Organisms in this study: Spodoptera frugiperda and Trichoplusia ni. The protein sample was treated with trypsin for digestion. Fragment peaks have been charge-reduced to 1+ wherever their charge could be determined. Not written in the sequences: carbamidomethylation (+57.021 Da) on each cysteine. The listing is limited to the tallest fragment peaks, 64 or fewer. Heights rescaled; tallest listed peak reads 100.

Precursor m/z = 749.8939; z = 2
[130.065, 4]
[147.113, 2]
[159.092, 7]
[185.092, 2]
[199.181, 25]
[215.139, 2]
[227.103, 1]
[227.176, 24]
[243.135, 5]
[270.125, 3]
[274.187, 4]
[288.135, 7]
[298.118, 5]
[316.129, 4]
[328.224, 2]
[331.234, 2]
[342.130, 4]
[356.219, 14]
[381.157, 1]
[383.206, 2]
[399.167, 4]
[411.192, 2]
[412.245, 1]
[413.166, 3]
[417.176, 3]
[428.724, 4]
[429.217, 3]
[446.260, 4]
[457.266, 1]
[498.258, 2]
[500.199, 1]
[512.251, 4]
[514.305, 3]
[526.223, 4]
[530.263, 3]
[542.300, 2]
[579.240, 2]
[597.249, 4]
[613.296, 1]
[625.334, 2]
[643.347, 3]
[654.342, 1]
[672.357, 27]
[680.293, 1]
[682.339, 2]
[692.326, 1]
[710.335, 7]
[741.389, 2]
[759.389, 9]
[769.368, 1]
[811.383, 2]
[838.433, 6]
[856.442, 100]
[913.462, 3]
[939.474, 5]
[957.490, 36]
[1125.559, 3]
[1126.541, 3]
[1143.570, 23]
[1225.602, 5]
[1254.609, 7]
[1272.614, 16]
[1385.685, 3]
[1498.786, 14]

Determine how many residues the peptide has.
It contains 13 residues.

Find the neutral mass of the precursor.
1497.773 Da = 2 × (m/z − 1.00728).

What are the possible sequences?
ILEWTPSPEDALK, confident, 99%

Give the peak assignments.
147.113 = y1 | 159.092 = W immonium | 185.092 = internal PS | 199.181 = a2 | 215.139 = internal LE-CO | 227.103 = internal PE | 227.176 = b2 | 243.135 = internal LE | 270.125 = internal WT-H2O | 288.135 = internal WT | 298.118 = internal EW-H2O | 316.129 = internal EW | 328.224 = a3 | 331.234 = y3 | 342.130 = internal PED | 356.219 = b3 | 399.167 = internal EWT-H2O | 413.166 = internal PEDA | 417.176 = internal EWT | 428.724 = y8++ | 429.217 = internal LEW | 446.260 = y4 | 514.305 = a4 | 530.263 = internal LEWT | 542.300 = b4 | 597.249 = internal PSPEDA | 625.334 = b5-H2O | 643.347 = b5 | 654.342 = y6-H2O | 672.357 = y6 | 759.389 = y7 | 838.433 = y8-H2O | 856.442 = y8 | 939.474 = y9-H2O | 957.490 = y9 | 1125.559 = y10-H2O | 1126.541 = y10-NH3 | 1143.570 = y10 | 1254.609 = y11-H2O | 1272.614 = y11 | 1385.685 = y12 | 1498.786 = precursor

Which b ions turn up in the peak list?
b2, b3, b4 and b5.

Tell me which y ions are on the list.
y1, y3, y4, y6, y7, y8, y9, y10, y11 and y12.